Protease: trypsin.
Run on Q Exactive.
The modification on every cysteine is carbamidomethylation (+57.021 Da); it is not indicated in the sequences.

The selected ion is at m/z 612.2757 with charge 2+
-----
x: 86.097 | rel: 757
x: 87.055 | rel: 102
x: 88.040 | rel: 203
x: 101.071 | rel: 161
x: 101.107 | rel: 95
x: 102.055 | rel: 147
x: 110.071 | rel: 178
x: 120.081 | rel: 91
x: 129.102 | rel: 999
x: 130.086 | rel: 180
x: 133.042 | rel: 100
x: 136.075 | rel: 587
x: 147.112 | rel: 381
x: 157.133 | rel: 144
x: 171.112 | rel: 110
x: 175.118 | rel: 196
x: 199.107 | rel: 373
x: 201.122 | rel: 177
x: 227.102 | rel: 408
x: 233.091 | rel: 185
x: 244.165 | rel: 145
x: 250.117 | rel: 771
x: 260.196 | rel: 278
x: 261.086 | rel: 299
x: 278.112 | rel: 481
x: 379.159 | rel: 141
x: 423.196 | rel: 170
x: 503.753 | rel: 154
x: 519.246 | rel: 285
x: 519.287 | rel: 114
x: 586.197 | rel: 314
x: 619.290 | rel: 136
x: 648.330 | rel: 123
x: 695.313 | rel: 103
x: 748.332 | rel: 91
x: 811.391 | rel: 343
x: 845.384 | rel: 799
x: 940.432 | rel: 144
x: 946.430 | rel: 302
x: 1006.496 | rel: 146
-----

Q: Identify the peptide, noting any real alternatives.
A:
- NYTPEDEDLK [0.99]

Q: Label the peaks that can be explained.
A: [(147.112, "y(1)"), (260.196, "y(2)"), (619.290, "y(5)"), (748.332, "y(6)"), (845.384, "y(7)"), (423.196, "y(7)++"), (946.430, "y(8)"), (278.112, "b(2)"), (379.159, "b(3)"), (129.102, "y(1)-H2O"), (130.086, "y(1)-NH3"), (261.086, "b(2)-NH3"), (87.055, "a(1)"), (250.117, "a(2)"), (171.112, "int(TP-CO)"), (199.107, "int(TP)"), (227.102, "int(PE)"), (586.197, "int(PEDED)"), (86.097, "imm(L/I)"), (88.040, "imm(D)"), (101.107, "imm(K)"), (102.055, "imm(E)"), (136.075, "imm(Y)")]

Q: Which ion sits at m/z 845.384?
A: m/z 845.384 is due to y(7), that is, the last 7 residues (PEDEDLK), charge 1+.